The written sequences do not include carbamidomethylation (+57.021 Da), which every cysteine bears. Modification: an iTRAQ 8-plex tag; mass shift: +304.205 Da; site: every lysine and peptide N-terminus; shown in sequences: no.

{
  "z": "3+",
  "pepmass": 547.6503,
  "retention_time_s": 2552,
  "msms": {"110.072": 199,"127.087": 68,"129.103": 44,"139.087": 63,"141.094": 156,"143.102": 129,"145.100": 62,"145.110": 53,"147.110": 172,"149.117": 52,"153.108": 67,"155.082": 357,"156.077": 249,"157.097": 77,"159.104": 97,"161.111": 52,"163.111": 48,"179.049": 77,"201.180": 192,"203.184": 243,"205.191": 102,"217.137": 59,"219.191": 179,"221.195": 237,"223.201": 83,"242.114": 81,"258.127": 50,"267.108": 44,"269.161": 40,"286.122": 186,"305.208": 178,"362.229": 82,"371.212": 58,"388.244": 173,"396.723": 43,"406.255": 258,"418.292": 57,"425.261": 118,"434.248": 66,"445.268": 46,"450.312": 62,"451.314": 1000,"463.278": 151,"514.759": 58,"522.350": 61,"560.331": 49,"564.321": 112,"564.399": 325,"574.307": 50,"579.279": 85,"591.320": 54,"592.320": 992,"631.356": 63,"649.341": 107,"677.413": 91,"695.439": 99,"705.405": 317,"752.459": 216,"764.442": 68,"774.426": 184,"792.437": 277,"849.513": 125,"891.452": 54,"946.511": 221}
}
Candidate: TGEISPGMIK
Reliability: confident
PTMs: only the fixed ones | Calculated mass: 1639.9429 Da | Error: -8.4 ppm | Explained intensity: 57% | Cleavages seen: 9 of 9 | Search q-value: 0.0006 | Cleavage: one end was not made by the enzyme | Order not fixed by the main ion series: none
Assigned peaks: 127.087 -> PG-CO internal, 155.082 -> PG internal, 242.114 -> SPG internal, 286.122 -> PGM internal, 406.255 -> b(1), 425.261 -> y(5)²⁺, 445.268 -> b(2)-H2O, 451.314 -> y(1), 463.278 -> b(2), 564.321 -> a(3), 564.399 -> y(2), 574.307 -> b(3)-H2O, 592.320 -> b(3), 677.413 -> a(4), 695.439 -> y(3), 705.405 -> b(4), 752.459 -> y(4), 764.442 -> a(5), 774.426 -> b(5)-H2O, 792.437 -> b(5), 849.513 -> y(5), 946.511 -> b(7)

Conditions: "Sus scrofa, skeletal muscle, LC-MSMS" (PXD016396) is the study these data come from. The sample derives from Sus scrofa domesticus. Recorded for this sample: run type: fraction series; strain: Duroc x Landrace x Large White crossbred; material: longissimus dorsi skeletal muscle; multiplexed diets: control (1.31% lysine), lysine deficiency (0.83% lysine), lysine rescue, pooled reference; fraction: 14. The digest was prepared with trypsin. Spectra were acquired by HCD fragmentation; the instrument was Orbitrap Fusion.